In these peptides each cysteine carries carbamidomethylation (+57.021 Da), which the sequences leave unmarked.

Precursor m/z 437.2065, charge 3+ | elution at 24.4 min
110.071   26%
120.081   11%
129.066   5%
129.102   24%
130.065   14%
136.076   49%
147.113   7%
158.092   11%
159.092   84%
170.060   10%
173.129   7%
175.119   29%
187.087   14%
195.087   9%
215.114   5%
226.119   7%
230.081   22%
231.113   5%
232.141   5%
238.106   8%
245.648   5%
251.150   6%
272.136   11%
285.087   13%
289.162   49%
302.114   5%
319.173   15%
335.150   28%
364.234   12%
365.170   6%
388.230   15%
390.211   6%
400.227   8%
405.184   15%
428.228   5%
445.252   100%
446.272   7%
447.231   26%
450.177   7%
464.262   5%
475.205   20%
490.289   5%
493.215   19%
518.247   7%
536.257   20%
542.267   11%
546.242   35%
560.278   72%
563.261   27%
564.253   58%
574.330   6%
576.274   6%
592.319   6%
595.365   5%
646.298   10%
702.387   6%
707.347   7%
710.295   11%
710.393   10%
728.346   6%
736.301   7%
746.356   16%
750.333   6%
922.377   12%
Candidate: HGPGGSAWDGVGGR [99%]
Modifications: none
Formula: C55H80N20O18
Precursor mass error: +1.3 ppm
Cleavages seen: 9 of 13
Stretches of unproven order: H1-G2, P3-S6
Annotated peaks: 110.071 H immonium | 158.092 y1-NH3 | 159.092 W immonium | 175.119 y1 | 195.087 b2 | 215.114 y2-NH3 | 232.141 y2 | 238.106 b6-H2O^2 | 272.136 y3-NH3 | 289.162 y3 | 302.114 int WD | 365.170 y7-NH3^2 | 388.230 y4 | 428.228 y5-NH3 | 445.252 y5 | 475.205 b6-H2O | 493.215 b6 | 536.257 a7 | 542.267 y6-H2O | 546.242 b7-H2O | 560.278 y6 | 564.253 b7 | 728.346 y7-H2O | 746.356 y7 | 750.333 b8 | 922.377 b10

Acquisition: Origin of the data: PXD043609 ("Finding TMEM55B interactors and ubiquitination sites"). The sample analysed here came from Homo sapiens. Proteolysis was carried out with trypsin. The spectra come from Orbitrap Fusion Lumos, and fragmentation was by HCD.